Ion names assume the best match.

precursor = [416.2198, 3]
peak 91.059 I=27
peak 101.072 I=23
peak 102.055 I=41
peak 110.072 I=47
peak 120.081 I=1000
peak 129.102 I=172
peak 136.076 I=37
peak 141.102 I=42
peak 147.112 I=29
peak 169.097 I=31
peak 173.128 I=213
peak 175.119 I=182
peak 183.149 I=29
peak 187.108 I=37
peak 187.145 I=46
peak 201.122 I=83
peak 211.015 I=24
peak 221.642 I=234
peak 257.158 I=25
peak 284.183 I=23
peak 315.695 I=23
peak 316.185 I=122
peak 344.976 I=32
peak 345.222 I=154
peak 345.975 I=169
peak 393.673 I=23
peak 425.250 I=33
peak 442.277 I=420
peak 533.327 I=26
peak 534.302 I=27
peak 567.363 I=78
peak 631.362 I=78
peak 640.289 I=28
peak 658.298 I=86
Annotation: 102.055 Imm-E | 120.081 Imm-F | 141.102 int(PA-CO) | 169.097 int(PA) | 175.119 y1 | 221.642 y4 2+ | 257.158 y2-NH3 | 345.222 y3 | 425.250 y4-NH3 | 442.277 y4 | 640.289 b6-H2O | 658.298 b6
What it could be:
  KDVEEGFPAVR 90%
Elemental formula: C55H87N15O18; Cleavages seen: 4 of 10; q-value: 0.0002; Protein's organism: Caulobacter vibrioides; Precursor neutral mass: 1245.638 Da; Order not shown by the fragments: K1-G6, A9-V10

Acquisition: Sampled organism(s): Caulobacter vibrioides. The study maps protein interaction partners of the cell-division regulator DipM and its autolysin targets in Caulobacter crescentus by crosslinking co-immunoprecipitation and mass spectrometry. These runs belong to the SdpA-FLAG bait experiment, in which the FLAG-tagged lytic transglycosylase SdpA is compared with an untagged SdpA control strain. Conditions of this sample: strain: NA1000 derivative; material: cells; extract: anti-FLAG co-immunoprecipitation after formaldehyde crosslinking. Digestion protease: trypsin. Mass spectrometer: Q Exactive Plus. Fragmentation method: HCD.